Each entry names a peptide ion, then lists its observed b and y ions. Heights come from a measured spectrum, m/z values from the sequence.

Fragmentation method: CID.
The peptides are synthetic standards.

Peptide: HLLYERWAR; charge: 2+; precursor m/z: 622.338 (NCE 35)
175.119	69	y1
246.156	33	y2
251.150	991	b2
264.152	16	b4 2+
359.193	40	y5 2+
364.234	231	b3
406.724	95	b6 2+
432.235	619	y3
440.725	104	y6 2+
497.267	452	y7 2+
499.764	258	b7 2+
527.298	331	b4
535.283	378	b8 2+
553.809	490	y8 2+
588.336	999	y4
656.340	625	b5
717.379	192	y5
812.441	399	b6
880.442	222	y6
993.526	364	y7
998.521	116	b7
1069.558	884	b8
1106.611	61	y8

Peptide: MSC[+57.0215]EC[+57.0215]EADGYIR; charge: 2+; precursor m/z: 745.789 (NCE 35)
219.080	13	b2
288.203	166	y2
347.680	4	y6 2+
379.110	51	b3
412.201	27	y7 2+
451.266	129	y3
492.216	11	y8 2+
508.153	603	b4
508.288	603	y4
556.737	8	y9 2+
623.315	481	y5
636.753	881	y10 2+
668.184	92	b5
680.269	307	y11 2+
694.352	559	y6
797.226	109	b6
823.394	400	y7
868.263	155	b7
983.290	999	b8
983.425	999	y8
1040.312	51	b9
1112.468	409	y9
1203.375	156	b10
1272.498	110	y10
1316.459	175	b11
1359.530	56	y11

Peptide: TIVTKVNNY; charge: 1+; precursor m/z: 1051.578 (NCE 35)
296.124	2	y2
314.207	29	b3
410.167	71	y3
415.255	123	b4
509.235	21	y4
543.350	215	b5
637.330	318	y5
642.419	999	b6
738.378	613	y6
756.461	348	b7
837.446	318	y7
870.504	615	b8
950.531	2	y8

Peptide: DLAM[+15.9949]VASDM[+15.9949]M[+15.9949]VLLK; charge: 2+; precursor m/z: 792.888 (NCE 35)
229.118	9	b2
260.197	89	y2
300.155	50	b3
373.281	186	y3
441.227	7	y7 2+
447.191	207	b4
472.349	57	y4
520.262	4	y9 2+
546.259	373	b5
617.296	386	b6
619.385	65	y5
643.314	217	y11 2+
678.832	233	y12 2+
704.328	133	b7
735.374	29	y13 2+
766.420	117	y6
819.355	44	b8
881.447	239	y7
966.391	41	b9
968.479	844	y8
1039.516	999	y9
1113.426	60	b10
1138.585	265	y10
1212.495	248	b11
1285.620	41	y11
1325.579	237	b12
1356.657	7	y12
1438.663	328	b13

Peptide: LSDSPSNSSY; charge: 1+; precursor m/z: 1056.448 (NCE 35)
316.150	4	b3
356.145	2	y3
403.182	22	b4
470.188	14	y4
500.235	28	b5
557.220	10	y5
587.267	60	b6
654.273	999	y6
701.310	165	b7
741.305	236	y7
788.342	246	b8
856.332	53	y8
875.374	287	b9
943.364	33	y9

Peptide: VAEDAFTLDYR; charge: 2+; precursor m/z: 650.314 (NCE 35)
300.155	57	b3
334.174	12	y5 2+
338.182	460	y2
415.182	114	b4
443.227	6	y7 2+
453.209	464	y3
486.219	320	b5
500.740	6	y8 2+
565.262	225	y9 2+
566.293	370	y4
600.780	90	y10 2+
633.288	351	b6
667.341	772	y5
734.336	115	b7
814.409	999	y6
847.420	200	b8
885.446	273	y7
962.447	306	b9
1000.473	331	y8
1125.510	46	b10
1129.516	345	y9
1200.553	54	y10

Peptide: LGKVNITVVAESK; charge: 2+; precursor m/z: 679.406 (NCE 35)
234.145	158	y2
299.208	128	b3
313.205	50	b6 2+
316.684	10	y6 2+
363.187	109	y3
367.208	13	y7 2+
398.276	491	b4
413.263	50	b8 2+
423.750	34	y8 2+
434.225	231	y4
498.316	66	b10 2+
512.319	135	b5
530.306	107	y10 2+
533.293	308	y5
594.353	293	y11 2+
606.353	143	b12 2+
622.864	254	y12 2+
625.403	546	b6
632.361	130	y6
726.451	111	b7
733.409	575	y7
825.519	204	b8
846.493	275	y8
924.588	188	b9
960.536	999	y9
995.625	109	b10
1059.604	743	y10
1124.667	254	b11
1187.699	10	y11
1211.699	120	b12
1244.721	15	y12

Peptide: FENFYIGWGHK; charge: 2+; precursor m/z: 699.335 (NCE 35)
277.118	217	b2
284.172	44	y2
341.193	143	y3
349.193	4	y6 2+
391.161	338	b3
430.724	41	y7 2+
504.259	15	y8 2+
527.273	187	y4
538.230	435	b4
561.280	739	y9 2+
584.294	999	y5
625.801	147	y10 2+
701.293	1	b5
814.377	205	b6
860.441	936	y7
871.398	42	b7
1007.510	406	y8
1057.478	52	b8
1114.499	33	b9
1121.553	490	y9
1250.595	30	y10
1251.558	144	b10

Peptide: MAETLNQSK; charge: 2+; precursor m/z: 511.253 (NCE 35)
147.113	5	y1
203.085	323	b2
234.145	104	y2
238.627	1	y4 2+
295.169	7	y5 2+
332.127	252	b3
362.203	70	y3
410.214	80	y7 2+
433.175	123	b4
445.733	47	y8 2+
476.246	516	y4
546.259	128	b5
589.330	285	y5
660.302	29	b6
690.378	679	y6
788.361	55	b7
819.421	999	y7
875.393	38	b8
890.458	325	y8

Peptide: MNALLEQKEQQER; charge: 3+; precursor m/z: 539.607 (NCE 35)
175.119	10	y1
216.614	2	y3 2+
246.091	174	b2
304.162	11	y2
317.128	180	b3
345.164	7	y5 2+
409.212	42	y6 2+
430.212	82	b4
432.220	36	y3
464.750	95	b8 2+
473.241	169	y7 2+
529.271	536	b9 2+
537.762	1	y8 2+
543.296	16	b5
560.279	49	y4
593.300	18	b10 2+
594.304	699	y9 2+
650.846	470	y10 2+
657.330	8	b11 2+
672.339	27	b6
686.365	857	y11 2+
689.321	57	y5
721.851	6	b12 2+
743.386	999	y12 2+
800.397	13	b7
817.416	14	y6
928.492	5	b8
945.475	6	y7
1057.535	3	b9
1074.517	2	y8
1185.593	1	b10
1187.601	1	y9
1300.686	1	y10
1313.652	1	b11

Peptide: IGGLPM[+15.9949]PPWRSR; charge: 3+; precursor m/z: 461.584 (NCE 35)
171.113	50	b2
175.119	2	y1
228.134	88	b3
262.151	2	y2
341.218	131	b4
351.196	1	y5 2+
399.722	13	y6 2+
418.252	2	y3
438.271	6	b5
473.240	10	y7 2+
521.766	999	y8 2+
561.300	22	b10 2+
578.308	20	y9 2+
585.307	11	b6
604.331	4	y4
604.816	4	b11 2+
606.819	469	y10 2+
635.330	630	y11 2+
682.359	1	b7
701.384	1	y5
779.412	1	b8
798.437	2	y6
1121.592	1	b10